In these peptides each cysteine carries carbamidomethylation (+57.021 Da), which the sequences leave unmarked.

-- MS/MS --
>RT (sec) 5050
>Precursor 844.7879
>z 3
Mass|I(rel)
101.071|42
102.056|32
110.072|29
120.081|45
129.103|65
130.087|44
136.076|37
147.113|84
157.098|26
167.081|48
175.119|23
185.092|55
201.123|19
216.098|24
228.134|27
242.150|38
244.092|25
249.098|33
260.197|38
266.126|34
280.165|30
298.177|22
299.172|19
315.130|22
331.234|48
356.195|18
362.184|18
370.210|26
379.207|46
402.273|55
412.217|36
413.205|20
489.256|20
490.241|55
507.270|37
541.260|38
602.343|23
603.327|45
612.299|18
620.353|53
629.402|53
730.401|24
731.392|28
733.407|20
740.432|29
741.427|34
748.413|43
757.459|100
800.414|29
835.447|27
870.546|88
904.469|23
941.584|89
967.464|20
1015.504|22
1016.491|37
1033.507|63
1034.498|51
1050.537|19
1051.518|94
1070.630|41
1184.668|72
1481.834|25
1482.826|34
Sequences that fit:
1) QHLQIQSSQ[Deamidated]PSLNEAIQNLAAIK, 90%
2) QHLQIQSSQPSLNEAIQNLAAIK isolated at M+1, 10%
The 1 Da shift has two readings: isotope or deamidation.
Molecular formula: C109H182N32O37
Mass error: +3.0 ppm
Matched intensity: 88%
Bonds covered: 17 of 22
Measured neutral mass: 2531.342 Da
Order not fixed by the main ion series: Q1-H2, S8-Q9, P10-L12, N18-L19
Peak identities under the best match: a1+ = 101.071 | E immonium = 102.056 | H immonium = 110.072 | y1-H2O+ = 129.103 | y1-NH3+ = 130.087 | y1+ = 147.113 | int. PS-CO = 157.098 | int. PS-H2O = 167.081 | int. PS = 185.092 | int. SL = 201.123 | int. QS = 216.098 | int. LN = 228.134 | int. LQ = 242.150 | int. NE = 244.092 | b2-NH3+ = 249.098 | y2+ = 260.197 | b2+ = 266.126 | int. PSL-H2O = 280.165 | int. PSL = 298.177 | int. NLA = 299.172 | int. NEA = 315.130 | y3+ = 331.234 | int. IQN = 356.195 | b3-NH3+ = 362.184 | int. QIQ = 370.210 | b3+ = 379.207 | y4+ = 402.273 | b4-H2O+ = 489.256 | b4-NH3+ = 490.241 | b4+ = 507.270 | int. PSLNE = 541.260 | b5-H2O+ = 602.343 | b5-NH3+ = 603.327 | int. PSLNEA = 612.299 | b5+ = 620.353 | y6+ = 629.402 | b6-H2O+ = 730.401 | b6-NH3+ = 731.392 | y7-NH3+ = 740.432 | y14++ = 741.427 | b6+ = 748.413 | y7+ = 757.459 | b7+ = 835.447 | y8+ = 870.546 | b8-H2O+ = 904.469 | y9+ = 941.584 | b9-H2O+ = 1033.507 | b9-NH3+ = 1034.498 | b9+ = 1051.518 | y10+ = 1070.630 | y11+ = 1184.668 | y14+ = 1481.834 | y14+ iso1 = 1482.826

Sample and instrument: The biological source of the sample is Homo sapiens. Recorded for this sample: material: liver tissue; method: LC-MS/MS, Q Exactive HF. Peptides were generated by digestion with trypsin. Which fragmentation method? HCD.